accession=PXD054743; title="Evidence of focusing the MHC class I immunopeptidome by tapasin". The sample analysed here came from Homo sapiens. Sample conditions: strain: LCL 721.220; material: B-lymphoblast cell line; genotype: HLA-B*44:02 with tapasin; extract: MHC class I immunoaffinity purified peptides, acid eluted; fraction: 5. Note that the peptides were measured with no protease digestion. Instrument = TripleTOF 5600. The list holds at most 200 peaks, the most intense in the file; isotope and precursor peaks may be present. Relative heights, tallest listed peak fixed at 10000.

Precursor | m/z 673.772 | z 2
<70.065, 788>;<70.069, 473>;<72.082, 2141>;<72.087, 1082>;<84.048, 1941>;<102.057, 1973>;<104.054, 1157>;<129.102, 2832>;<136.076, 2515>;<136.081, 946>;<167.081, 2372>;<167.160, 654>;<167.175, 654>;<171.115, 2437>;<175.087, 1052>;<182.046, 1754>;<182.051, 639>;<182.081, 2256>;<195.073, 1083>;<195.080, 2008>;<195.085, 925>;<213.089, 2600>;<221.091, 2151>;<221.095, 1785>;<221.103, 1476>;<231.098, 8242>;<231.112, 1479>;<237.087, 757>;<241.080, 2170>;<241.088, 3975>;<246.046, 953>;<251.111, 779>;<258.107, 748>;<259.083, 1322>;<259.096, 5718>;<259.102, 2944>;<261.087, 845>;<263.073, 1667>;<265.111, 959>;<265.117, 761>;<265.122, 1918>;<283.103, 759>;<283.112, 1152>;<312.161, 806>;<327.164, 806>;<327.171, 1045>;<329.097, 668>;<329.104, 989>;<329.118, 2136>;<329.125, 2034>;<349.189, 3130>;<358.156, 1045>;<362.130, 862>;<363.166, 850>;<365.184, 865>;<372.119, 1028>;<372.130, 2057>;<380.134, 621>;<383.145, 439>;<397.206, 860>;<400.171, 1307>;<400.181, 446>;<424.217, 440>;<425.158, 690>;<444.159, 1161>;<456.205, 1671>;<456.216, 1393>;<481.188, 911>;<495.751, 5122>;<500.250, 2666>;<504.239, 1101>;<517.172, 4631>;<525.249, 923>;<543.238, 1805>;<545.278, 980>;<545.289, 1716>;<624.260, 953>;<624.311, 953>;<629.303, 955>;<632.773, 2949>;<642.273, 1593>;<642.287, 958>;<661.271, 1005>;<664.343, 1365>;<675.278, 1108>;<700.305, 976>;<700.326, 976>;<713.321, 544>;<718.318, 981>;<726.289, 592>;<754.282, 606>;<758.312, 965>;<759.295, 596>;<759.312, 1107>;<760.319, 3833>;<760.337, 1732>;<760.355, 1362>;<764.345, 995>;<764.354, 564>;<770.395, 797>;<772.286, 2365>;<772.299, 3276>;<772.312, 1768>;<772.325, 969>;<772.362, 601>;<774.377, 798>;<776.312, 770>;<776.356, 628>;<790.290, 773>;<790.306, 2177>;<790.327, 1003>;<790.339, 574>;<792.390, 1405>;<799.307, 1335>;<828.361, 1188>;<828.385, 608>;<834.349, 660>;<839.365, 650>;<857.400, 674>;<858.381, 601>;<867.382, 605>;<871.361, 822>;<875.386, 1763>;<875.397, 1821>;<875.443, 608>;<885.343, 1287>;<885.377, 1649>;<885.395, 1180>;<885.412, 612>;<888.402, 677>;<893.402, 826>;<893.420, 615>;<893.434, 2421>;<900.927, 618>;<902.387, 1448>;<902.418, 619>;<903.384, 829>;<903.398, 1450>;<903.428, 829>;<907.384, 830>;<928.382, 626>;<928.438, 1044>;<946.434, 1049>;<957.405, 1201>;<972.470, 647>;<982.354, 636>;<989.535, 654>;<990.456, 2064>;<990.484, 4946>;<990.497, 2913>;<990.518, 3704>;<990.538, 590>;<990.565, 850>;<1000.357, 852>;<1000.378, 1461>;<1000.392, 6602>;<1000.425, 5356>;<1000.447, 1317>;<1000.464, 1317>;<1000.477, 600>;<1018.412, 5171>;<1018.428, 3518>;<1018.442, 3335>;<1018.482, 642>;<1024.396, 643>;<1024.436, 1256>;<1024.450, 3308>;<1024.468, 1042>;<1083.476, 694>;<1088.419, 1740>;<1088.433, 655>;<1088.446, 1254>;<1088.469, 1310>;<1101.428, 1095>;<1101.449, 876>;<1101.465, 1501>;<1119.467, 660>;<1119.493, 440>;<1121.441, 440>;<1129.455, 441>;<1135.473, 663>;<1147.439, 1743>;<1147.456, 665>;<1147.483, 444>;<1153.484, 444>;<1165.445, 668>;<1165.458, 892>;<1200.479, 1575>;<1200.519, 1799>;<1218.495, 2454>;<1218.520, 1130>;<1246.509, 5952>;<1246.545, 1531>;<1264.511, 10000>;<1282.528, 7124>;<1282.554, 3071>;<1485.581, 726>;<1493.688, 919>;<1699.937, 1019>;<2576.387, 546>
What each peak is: 102.057 is a1; 104.054 is Imm-M; 136.076 is Imm-Y; 182.081 is y1; 231.098 is a2; 241.080 is b2-H2O; 259.096 is b2; 265.122 is y2-CH4SO; 329.118 is y2; 372.119 is b3-H2O; 500.250 is int(RDLD); 772.299 is b6-H2O; 790.306 is b6; 828.361 is y6; 875.397 is a7; 885.377 is b7-H2O; 893.402 is y7-CH4SO; 903.398 is b7; 957.405 is y7; 1000.392 is b8-H2O; 1018.412 is b8; 1024.450 is y8-CH4SO; 1088.446 is y8; 1101.465 is b9-CH4SO; 1147.439 is b9-H2O; 1153.484 is y9-CH4SO; 1165.458 is b9; 1200.479 is y9-NH3
Possible identities: {"EEMERDLDM[Oxidation]Y": "confident"}
Molecular formula: C54H83N13O23S2
Cleavages seen: 7 of 9
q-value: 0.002
From protein: Dynamin-binding protein (DNMBP, Q6XZF7)
Neutral mass: 1345.529 Da